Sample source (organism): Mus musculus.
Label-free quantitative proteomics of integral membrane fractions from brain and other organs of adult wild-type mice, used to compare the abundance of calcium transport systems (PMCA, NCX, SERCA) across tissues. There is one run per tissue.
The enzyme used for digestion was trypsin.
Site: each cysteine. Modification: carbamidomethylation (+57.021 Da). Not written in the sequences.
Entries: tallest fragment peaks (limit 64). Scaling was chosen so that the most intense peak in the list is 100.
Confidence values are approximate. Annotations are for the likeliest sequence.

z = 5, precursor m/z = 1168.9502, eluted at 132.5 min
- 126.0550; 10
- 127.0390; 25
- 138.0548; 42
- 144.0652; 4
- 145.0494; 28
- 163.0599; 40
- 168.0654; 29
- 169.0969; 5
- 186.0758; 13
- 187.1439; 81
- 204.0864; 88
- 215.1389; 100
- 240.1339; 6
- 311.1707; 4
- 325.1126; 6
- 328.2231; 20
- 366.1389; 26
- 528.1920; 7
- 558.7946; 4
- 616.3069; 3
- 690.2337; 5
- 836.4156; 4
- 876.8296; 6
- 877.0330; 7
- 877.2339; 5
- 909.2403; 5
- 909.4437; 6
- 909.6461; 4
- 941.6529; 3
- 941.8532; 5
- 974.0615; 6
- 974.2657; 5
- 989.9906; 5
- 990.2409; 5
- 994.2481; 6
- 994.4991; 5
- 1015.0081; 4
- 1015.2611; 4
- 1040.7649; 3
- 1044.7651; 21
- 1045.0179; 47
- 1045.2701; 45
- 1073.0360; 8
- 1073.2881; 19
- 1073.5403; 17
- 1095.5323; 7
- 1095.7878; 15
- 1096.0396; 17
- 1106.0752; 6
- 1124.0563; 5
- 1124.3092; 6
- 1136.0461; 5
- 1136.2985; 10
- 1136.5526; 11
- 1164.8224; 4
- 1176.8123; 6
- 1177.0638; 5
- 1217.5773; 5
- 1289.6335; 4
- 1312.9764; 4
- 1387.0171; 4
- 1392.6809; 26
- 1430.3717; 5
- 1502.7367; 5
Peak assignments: none
Potential peptides: not identified